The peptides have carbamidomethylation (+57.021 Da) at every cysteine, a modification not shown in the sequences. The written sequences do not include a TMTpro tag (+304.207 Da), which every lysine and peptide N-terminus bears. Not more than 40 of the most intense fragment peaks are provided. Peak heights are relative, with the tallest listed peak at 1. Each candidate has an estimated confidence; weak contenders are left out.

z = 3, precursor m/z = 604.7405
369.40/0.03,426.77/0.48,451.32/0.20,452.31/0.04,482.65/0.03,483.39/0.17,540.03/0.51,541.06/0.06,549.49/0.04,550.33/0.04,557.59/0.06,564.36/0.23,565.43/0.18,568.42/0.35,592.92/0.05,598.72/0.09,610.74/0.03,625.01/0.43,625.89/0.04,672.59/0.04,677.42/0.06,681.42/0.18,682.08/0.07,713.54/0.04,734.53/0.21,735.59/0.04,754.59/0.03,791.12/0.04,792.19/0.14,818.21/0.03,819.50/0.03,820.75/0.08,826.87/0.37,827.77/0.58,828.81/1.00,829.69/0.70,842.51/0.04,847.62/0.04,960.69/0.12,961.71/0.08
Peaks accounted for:
451.32 y1
564.36 y2
677.42 y3
734.53 y4
847.62 y5
960.69 y6
369.40 b1++
426.77 b2++
483.39 b3++
540.03 b4++
568.42 b5++
625.01 b6++
681.42 b7++
672.59 b7-H2O++
598.72 precursor-H2O+++
452.31 y1 isotope
735.59 y4 isotope
961.71 y6 isotope
Proposed peptides:
1. KDLLGIIK - firm
Formula: C66[13C]21H153N13[15N]6O20
Explained intensity: 47%
Backbone bonds with an ion: 7 of 7
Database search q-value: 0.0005
From protein: Small ribosomal subunit protein mS31 (MRPS31, Q92665)
Protein positions: 97-104
Taxon: Homo sapiens
Observed mass: 1811.200 Da

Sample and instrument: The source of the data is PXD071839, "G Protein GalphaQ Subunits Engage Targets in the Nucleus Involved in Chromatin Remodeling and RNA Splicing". The sample comes from Homo sapiens. Experimental condition: strain: HEK293A; material: cells; extract: streptavidin pulldown of biotinylated proteins; multiplexed conditions: Galphaq(Q209L)-TurboID, Galphaq(wild type)-TurboID, TurboID-CaaX control. Proteins were subjected to digestion with trypsin. Note that the data were acquired on Orbitrap Fusion with CID fragmentation. Fragment tolerance: 0.5 m/z.